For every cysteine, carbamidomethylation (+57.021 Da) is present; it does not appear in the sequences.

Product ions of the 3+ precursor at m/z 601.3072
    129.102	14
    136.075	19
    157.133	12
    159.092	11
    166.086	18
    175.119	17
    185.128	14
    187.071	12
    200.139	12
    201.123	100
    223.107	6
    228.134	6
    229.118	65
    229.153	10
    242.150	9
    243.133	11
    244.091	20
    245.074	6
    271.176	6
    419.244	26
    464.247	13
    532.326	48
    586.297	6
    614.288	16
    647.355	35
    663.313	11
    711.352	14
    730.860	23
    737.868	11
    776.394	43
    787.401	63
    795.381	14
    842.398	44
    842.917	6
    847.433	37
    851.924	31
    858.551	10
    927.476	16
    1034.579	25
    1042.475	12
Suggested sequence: VEVERDNLAEDIMRL
Confidence in the match: very high
Calculated mass: 1800.9040 Da
Matched intensity: 66%
Organism: Homo sapiens
Residues whose order the peaks leave open: E4-N7, M13-L15
Interpreted peaks:
419.24: y3
532.33: y4
647.36: y5
776.39: y6
847.43: y7
737.87: y12++
787.40: y13++
851.92: y14++
229.12: b2
842.40: b7
271.18: y2-NH3
586.30: y10-H2O++
842.92: y14-H2O++
201.12: a2
157.13: internal LA-CO
185.13: internal LA
200.14: internal NL-CO
228.13: internal NL
245.07: internal ED

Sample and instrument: The sample was prepared from Homo sapiens. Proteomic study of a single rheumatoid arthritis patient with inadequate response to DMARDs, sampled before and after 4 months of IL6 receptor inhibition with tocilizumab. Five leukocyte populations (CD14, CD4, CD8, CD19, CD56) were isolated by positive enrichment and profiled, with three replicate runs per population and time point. Sample details: clinical group: rheumatoid arthritis; material: CD14+ monocytes; treatment: tocilizumab; time: 4 months; method: LC-MS/MS Q Exactive. Acquired with HCD fragmentation.